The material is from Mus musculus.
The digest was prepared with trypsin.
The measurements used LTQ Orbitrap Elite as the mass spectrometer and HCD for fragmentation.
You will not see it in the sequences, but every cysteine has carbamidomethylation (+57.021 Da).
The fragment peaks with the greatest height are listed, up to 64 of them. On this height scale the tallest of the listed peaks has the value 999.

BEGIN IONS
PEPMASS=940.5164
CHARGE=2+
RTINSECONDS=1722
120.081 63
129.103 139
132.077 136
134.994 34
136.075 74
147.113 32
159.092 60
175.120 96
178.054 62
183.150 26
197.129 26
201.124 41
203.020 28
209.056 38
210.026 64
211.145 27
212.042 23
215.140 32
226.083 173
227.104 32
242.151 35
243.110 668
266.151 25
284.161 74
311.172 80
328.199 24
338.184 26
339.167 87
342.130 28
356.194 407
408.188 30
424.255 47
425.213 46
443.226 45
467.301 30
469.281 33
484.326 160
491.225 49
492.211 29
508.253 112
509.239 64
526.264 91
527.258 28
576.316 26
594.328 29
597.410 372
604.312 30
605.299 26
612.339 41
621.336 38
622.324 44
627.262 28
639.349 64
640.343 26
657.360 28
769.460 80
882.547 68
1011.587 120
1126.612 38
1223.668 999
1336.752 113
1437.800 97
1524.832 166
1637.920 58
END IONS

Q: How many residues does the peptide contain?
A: 17 residues.

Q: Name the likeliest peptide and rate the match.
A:
1. NQLSTLPDELGDLPLVR [confident, 99%]

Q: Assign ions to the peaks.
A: 175.120 y1; 484.326 y4; 597.410 y5; 769.460 y7; 882.547 y8; 1011.587 y9; 1126.612 y10; 1223.668 y11; 612.339 y11++; 1336.752 y12; 1437.800 y13; 1524.832 y14; 1637.920 y15; 243.110 b2; 356.194 b3; 443.226 b4; 657.360 b6; 467.301 y4-NH3; 226.083 b2-NH3; 338.184 b3-H2O; 339.167 b3-NH3; 425.213 b4-H2O; 526.264 b5-H2O; 639.349 b6-H2O; 328.199 a3; 183.150 internal-LP-CO; 197.129 internal-TL-H2O; 201.124 internal-LS; 211.145 internal-LP; 215.140 internal-TL; 242.151 internal-QL; 342.130 internal-PDE; 627.262 internal-PDELGD

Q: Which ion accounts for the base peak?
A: Ion y11 is the peak at m/z 1223.668: the last 11 residues (PDELGDLPLVR), charge 1+.